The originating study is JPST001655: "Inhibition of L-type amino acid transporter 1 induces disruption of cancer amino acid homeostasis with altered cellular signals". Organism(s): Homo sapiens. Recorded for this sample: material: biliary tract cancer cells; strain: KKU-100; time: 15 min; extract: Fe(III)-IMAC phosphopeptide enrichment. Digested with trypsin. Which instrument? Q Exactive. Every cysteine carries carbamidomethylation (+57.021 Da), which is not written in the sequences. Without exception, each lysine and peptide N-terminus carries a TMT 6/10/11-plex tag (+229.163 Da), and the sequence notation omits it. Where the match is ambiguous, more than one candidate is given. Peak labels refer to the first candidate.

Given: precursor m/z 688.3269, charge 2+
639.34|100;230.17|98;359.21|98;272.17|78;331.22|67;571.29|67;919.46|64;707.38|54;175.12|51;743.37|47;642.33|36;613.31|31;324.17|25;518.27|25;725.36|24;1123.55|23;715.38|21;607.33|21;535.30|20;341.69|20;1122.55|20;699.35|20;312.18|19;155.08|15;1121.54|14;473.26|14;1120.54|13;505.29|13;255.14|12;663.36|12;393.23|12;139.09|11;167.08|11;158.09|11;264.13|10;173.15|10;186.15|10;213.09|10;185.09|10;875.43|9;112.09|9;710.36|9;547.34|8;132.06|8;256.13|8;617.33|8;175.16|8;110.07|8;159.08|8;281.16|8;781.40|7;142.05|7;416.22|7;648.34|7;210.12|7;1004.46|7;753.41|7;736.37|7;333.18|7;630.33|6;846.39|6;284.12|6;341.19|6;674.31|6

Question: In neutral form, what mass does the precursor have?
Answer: Neutral mass = 2 × (m/z − 1.00728) = 1374.639 Da.

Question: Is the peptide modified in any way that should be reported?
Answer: Yes, the following: phosphorylation on S8.

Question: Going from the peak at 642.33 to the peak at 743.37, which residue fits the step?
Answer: That is a gap of 101.04, so it matches threonine (T) (residue mass 101.05).

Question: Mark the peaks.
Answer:
mz,ion
175.12,y1
272.17,y2
359.21,b1
571.29,b3
642.33,b4
743.37,b5
158.09,y1-NH3
255.14,y2-NH3
341.19,y3-H3PO4
535.30,y5-H3PO4
707.38,y7-H3PO4
725.36,b5-H2O
331.22,a1
715.38,a5
639.34,prec-H3PO4++
185.09,internal PD-CO
213.09,internal PD
284.12,internal PDA
112.09,Imm-R-NH3
230.17,cleaved tag

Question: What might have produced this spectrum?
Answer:
* EPDATPPS[+79.9663]PR (confidence 99%)

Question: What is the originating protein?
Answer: DNA excision repair protein ERCC-5 (ERCC5, P28715), residues 334 to 343.

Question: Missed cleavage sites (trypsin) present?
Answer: Zero missed sites.